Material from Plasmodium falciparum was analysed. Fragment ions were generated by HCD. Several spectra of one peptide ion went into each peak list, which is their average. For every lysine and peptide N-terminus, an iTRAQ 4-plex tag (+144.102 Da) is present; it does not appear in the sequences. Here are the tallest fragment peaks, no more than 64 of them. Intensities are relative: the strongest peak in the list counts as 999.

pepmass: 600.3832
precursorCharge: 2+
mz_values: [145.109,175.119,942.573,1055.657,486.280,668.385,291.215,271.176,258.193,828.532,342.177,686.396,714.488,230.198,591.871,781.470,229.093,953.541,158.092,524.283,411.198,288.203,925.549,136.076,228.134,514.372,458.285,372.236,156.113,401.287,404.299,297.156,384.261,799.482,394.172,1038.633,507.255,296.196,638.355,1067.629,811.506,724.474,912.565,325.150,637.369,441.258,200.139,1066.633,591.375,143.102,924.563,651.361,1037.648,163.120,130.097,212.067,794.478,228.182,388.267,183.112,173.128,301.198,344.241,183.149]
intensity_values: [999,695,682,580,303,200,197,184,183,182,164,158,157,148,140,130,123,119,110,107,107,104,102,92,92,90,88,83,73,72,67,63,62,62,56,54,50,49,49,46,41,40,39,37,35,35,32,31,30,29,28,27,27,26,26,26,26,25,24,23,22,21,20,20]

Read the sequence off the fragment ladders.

Precursor m/z 600.3832, charge 2+, neutral mass 1198.752 Da.

y-ion series, C-terminus onward, starting at 19.018 (water plus a proton):
y1 175.119: +156.101 = R
y2 288.203: +113.084 = L/I
y3 401.287: +113.084 = L/I
y4 514.372: +113.085 = L/I
y6 714.488: +200.116 = a gap that could be L/I + S, or T + V
y7 828.532: +114.044 = N
y8 942.573: +114.041 = N
From the end of the y ladder to the whole peptide (MH+): 257.19 = L/I with the terminal +144.10

For the b series, read from the N-terminus and start from a proton (1.007):
b1 258.193: +257.186 = L/I with the terminal +144.10
b2 372.236: +114.043 = N
b3 486.280: +114.044 = N
b5 686.396: +200.116 = a gap that could be L/I + S, or T + V
b6 799.482: +113.086 = L/I
b7 912.565: +113.083 = L/I
Delta (MH+ - H2O - last b): 269.18 = a gap that could be L/I + R

So far the sequence reads LNN<200.116>LLLR, with masses in place of the unread parts. Mass does not tell L from I, so L stands for either.

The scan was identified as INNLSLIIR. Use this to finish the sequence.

Gap 200.116 -> LS (200.116)
Calculated mass 1198.752 Da; observed 1198.752 Da.

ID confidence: 0.99
What each peak is:
y1 175.119
y2 288.203
y3 401.287
y4 514.372
y6 714.488
y7 828.532
y8 942.573
b1 258.193
b2 372.236
b3 486.280
b5 686.396
b6 799.482
b7 912.565
y1-NH3 158.092
y2-NH3 271.176
y3-NH3 384.261
y7-NH3 811.506
y8-H2O 924.563
y8-NH3 925.549
b5-H2O 668.385
b6-H2O 781.470
a1 230.198
a2 344.241
a3 458.285
prec-H2O^2+ 591.375
prec-NH3^2+ 591.871
internal NL-CO 200.139
internal NL 228.134
internal NN 229.093
internal NNL 342.177
whole tag 145.109